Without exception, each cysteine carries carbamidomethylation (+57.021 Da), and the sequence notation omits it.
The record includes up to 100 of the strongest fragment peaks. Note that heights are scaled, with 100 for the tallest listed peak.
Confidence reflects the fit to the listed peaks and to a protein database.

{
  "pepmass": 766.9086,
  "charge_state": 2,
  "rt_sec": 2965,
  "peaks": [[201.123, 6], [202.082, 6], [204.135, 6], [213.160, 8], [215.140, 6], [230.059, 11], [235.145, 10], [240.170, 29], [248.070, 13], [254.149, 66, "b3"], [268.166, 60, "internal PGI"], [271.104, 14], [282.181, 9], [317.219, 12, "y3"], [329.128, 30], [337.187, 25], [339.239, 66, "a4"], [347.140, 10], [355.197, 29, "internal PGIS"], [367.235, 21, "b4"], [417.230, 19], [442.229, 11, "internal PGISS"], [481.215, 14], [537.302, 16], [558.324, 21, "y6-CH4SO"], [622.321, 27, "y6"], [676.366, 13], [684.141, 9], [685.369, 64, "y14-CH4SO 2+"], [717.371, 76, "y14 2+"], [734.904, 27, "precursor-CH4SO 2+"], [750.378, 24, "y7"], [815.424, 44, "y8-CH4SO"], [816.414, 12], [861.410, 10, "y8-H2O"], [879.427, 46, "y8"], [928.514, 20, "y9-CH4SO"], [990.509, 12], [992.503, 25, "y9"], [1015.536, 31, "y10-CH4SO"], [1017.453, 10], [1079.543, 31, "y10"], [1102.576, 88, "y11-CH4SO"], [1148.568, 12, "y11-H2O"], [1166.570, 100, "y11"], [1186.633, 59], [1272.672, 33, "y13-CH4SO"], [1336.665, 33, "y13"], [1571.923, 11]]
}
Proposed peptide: VPGISSIEQGM(ox)TGLK, high
PTMs: oxidation on M11
Molecular formula: C65H113N17O23S
Explained intensity: 73%

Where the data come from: The sample originates from Homo sapiens. The sample: strain: HEK293T; material: cells; genotype: HER2 overexpression. The protease here was trypsin. Instrument: Q Exactive (fragmentation by HCD).